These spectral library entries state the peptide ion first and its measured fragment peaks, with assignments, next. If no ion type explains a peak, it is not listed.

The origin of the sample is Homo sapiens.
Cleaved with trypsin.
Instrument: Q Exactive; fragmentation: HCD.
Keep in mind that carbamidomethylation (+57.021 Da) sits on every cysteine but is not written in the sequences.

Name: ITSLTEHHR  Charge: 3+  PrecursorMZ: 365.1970
86.097		100 Imm-L/I
175.119		29 y1
110.072		28 Imm-H
84.045		27 Imm-E-18
102.055		17 Imm-E
490.749		11 y8^2+
112.087		11 Imm-R-17
679.329		11 y5
440.224		8 y7^2+
187.144		7 a2
197.129		7 b2-18
215.139		6 b2
396.709		6 y6^2+
578.280		3 y4
449.238		3 y3
284.162		3 b3-18
Conf.: confident

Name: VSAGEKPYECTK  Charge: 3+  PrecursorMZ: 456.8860
635.292		100 y11^2+
129.102		87 y1-18
797.348		81 y6
591.776		53 y10^2+
136.076		44 Imm-Y
159.113		32 a2
603.258		22 b11-17^2+
556.259		20 y9^2+
187.108		18 b2
240.134		16 b3-18
147.113		15 y1
131.082		12 SA-28 internal
925.442		11 y7
159.077		11 SA internal
463.226		9 y7^2+
130.086		9 y1-17
408.190		9 y3
187.072		8 GE internal
345.139		7 SAGE internal
248.161		7 y2
169.097		7 b2-18
258.144		6 b3
626.288		6 y11-18^2+
216.098		5 SAG internal
700.297		5 y5
102.055		5 Imm-E
537.235		5 y4
1111.510		5 y9
129.066		4 AG internal
101.071		4 AG-28 internal
779.334		4 y6-18
390.169		4 y6-18^2+
133.043		4 Imm-C(cam)
399.180		4 y6^2+
297.156		3 b4-18
Conf.: confident

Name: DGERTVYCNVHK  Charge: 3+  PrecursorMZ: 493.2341
129.102		100 y1-18
136.076		89 Imm-Y
658.310		50 b6
110.071		45 Imm-H
147.113		44 y1
657.312		44 y5
130.087		27 y1-17
820.385		26 y6
133.043		19 Imm-C(cam)
102.055		18 Imm-E
410.692		18 y6^2+
497.283		17 y4
559.248		17 b5
284.171		15 y2
454.890		15 y11^3+
630.323		13 a6
640.295		13 b6-18
681.829		8 y11^2+
487.235		7 p-18^3+
266.161		7 y2-18
Conf.: confident

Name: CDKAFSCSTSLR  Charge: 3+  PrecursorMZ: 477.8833
563.314		100 y5
476.283		58 y4
120.081		52 Imm-F
133.043		44 a1
375.234		40 y3
723.344		30 y6
175.119		22 y1
622.263		18 b5
475.196		15 b4
709.290		13 b6
810.375		11 y7
288.203		9 y2
355.151		8 b6^2+
248.069		8 a2
276.065		8 b2
545.299		8 y5-18
691.283		7 b6-18
Conf.: confident

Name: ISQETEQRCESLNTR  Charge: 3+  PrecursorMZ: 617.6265
869.393		100 y14^2+
825.876		47 y13^2+
761.846		45 y12^2+
697.326		32 y11^2+
173.128		15 a2
582.283		14 y9^2+
817.366		14 y13-17^2+
860.388		14 y14-18^2+
201.123		11 b2
646.803		10 y10^2+
590.325		7 y5
216.098		6 SQ internal
753.341		6 y12-17^2+
518.255		6 y8^2+
752.844		6 y12-18^2+
816.870		6 y13-18^2+
311.171		4 b3-18
390.209		3 y3
345.140		3 SQE internal
258.108		3 QE internal
879.398		2 y7
550.924		2 y13^3+
688.816		2 y11-17^2+
175.119		2 y1
503.293		2 y4
183.113		2 b2-18
276.166		2 y2
719.366		2 y6
573.767		1 y9-17^2+
230.114		1 QE-28 internal
329.181		1 b3
688.320		1 b6
637.793		1 y10-18^2+
198.087		1 SQ-18 internal
Conf.: confident

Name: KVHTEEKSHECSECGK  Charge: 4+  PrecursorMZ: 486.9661
482.963		100 p-17^4+ isotope
482.712		89 p-17^4+
573.234		31 y14^3+
580.238		20 y5
606.253		20 y15^3+
740.271		17 y6
600.252		15 b15^3+
364.164		14 y3
790.813		13 y13^2+
675.777		11 y11^2+
237.134		11 VH internal
482.463		11 p-18^4+
527.548		9 y13^3+
869.306		8 y7
547.204		7 y9^2+
493.206		7 y4
731.288		7 y12-18^2+
147.113		6 y1
666.763		6 y11-18^2+
365.228		6 b3
204.134		6 y2
538.777		4 b9^2+
451.183		3 y11^3+ isotope
450.849		3 y11^3+
530.262		3 b9-17^2+
781.806		3 y13-18^2+
370.639		2 y6^2+
Conf.: probable